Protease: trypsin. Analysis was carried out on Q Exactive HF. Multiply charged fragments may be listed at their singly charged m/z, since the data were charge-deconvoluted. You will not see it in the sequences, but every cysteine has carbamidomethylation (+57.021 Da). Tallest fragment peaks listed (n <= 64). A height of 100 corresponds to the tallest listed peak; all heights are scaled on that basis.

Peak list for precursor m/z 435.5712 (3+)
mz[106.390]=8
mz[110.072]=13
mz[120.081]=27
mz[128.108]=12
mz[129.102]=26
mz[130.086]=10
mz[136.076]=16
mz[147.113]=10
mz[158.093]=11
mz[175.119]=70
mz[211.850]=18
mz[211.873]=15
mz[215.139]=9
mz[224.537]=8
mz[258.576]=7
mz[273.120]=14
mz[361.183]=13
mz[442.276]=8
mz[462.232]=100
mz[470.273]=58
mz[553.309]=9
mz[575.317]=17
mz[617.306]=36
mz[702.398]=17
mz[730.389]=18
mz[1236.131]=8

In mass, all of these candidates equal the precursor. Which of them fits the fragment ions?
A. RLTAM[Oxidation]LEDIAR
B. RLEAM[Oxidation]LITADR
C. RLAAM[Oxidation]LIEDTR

Choice B (RLEAM[Oxidation]LITADR). Matched b and y ion counts: 3 for A, 7 for B and 1 for C.

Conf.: 0.99
Peak assignments: y1-NH3 = 158.093; y1 = 175.119; internal IT = 215.139; y2-NH3 = 273.120; y3 = 361.183; a4 = 442.276; y4 = 462.232; b4 = 470.273; b5-CH4SO = 553.309; y5 = 575.317; b5 = 617.306; a6 = 702.398; b6 = 730.389